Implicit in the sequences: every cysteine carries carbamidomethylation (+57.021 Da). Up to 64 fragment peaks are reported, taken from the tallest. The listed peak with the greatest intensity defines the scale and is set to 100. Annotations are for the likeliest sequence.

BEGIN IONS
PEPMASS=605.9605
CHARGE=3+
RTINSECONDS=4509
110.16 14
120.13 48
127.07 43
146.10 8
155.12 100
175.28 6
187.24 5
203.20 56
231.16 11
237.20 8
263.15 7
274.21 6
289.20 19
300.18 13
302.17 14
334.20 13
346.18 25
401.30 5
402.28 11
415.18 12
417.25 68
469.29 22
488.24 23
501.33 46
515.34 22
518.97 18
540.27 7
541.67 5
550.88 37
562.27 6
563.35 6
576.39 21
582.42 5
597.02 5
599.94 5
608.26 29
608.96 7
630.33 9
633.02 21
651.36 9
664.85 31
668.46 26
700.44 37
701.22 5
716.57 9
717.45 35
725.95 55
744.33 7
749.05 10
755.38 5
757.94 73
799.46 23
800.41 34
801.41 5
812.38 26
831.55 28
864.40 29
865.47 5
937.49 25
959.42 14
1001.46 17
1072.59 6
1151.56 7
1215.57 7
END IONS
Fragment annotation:
175.28 → y1
289.20 → y3
402.28 → y4
515.34 → y5
630.33 → y6
717.45 → y7
864.40 → y8
1001.46 → y9
501.33 → y9(2+)
550.88 → y10(2+)
1215.57 → y11
608.26 → y11(2+)
664.85 → y12(2+)
700.44 → y13(2+)
757.94 → y14(2+)
831.55 → y15(2+)
155.12 → b2
302.17 → b3
417.25 → b4
488.24 → b5
651.36 → b12(2+)
749.05 → y14-18(2+)
755.38 → b14-18(2+)
812.38 → b16-18(2+)
127.07 → a2
274.21 → a3
110.16 → immonium H
120.13 → immonium F
865.47 → y8 13C
What it could be:
* (+26)-AGFDAIDVHM(ox)SDLLGGR (probable)
Backbone bonds with an ion: 14 of 16
Neutral mass: 1814.860 Da

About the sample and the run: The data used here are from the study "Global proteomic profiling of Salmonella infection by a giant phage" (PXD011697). Sample details: organism: Salmonella enterica serovar Typhimurium; material: cells; medium: M9CA medium with glucose. The enzyme used for digestion was trypsin. For these measurements the instrument was Orbitrap Fusion Lumos. MS2 resolution: low (0.5 m/z tolerance).